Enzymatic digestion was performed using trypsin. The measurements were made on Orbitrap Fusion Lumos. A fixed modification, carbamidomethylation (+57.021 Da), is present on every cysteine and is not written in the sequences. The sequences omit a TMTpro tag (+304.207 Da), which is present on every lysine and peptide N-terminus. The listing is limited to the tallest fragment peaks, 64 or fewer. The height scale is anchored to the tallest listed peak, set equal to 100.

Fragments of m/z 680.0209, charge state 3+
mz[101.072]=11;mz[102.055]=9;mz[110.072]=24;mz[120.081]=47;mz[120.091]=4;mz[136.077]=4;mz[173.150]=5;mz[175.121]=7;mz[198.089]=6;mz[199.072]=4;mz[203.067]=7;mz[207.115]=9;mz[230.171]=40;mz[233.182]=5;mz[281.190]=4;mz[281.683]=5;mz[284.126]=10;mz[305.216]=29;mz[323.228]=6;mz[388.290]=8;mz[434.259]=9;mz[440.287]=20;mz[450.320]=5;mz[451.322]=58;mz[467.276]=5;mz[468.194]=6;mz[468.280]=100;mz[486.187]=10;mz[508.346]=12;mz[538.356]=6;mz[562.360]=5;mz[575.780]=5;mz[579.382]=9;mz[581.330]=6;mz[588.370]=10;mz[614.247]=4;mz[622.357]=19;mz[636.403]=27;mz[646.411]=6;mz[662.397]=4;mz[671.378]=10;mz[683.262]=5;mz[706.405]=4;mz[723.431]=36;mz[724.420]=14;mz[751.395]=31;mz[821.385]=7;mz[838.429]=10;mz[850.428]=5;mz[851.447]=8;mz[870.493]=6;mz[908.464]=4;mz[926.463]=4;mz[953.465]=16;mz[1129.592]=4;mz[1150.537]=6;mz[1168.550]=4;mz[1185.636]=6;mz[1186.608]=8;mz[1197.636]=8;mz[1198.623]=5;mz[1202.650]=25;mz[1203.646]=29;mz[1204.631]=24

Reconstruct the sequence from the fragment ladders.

With a charge of 3+, the precursor at m/z 680.0209 amounts to 2037.041 Da as a neutral molecule.

In the y series, reading runs from the C-terminus and begins at water plus a proton (19.018):
y1 451.322: +432.304 = K(+304.21)
y2 579.382: +128.060 = Q
y3 636.403: +57.021 = G
y4 723.431: +87.028 = S
y5 870.493: +147.062 = F
Last y -> MH+ (whole peptide): 1167.56 = an unread stretch

b ions in order from the N-terminus, measured from a proton (1.007):
b1 468.280: +467.273 = Y with the terminal +304.21
b3 622.357: +154.077 = a gap, perhaps G + P
b4 751.395: +129.038 = E
b5 838.429: +87.034 = S
b6 953.465: +115.036 = D
b8 1168.550: +215.085 = a gap, perhaps N + T, or Q + S

Together the steps give Y[154.077 Da]ESD[215.085 Da]FSGQK, with each open stretch written as its mass.

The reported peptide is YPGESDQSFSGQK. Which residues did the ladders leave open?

Gap 154.077 -> PG (154.074)
Gap 215.085 -> QS (215.091)
Peptide mass: 2037.030 Da (calculated).

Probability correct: 0.99
Matched peaks: 468.280 (b1); 451.322 (y1); 120.081 (F immonium); 723.431 (y4); 751.395 (b4); 305.216 (tag ion); 636.403 (y3); 440.287 (a1); 622.357 (b3); 953.465 (b6); 101.072 (Q immonium); 284.126 (int. PGE); 486.187 (int. PGESD); 838.429 (b5); 579.382 (y2); 102.055 (E immonium); 203.067 (int. SD); 870.493 (y5); 1150.537 (b8-H2O); 562.360 (y2-NH3); 281.683 (y2-NH3++); 1168.550 (b8); 706.405 (y4-NH3); 614.247 (int. PGESDQ); 136.077 (Y immonium)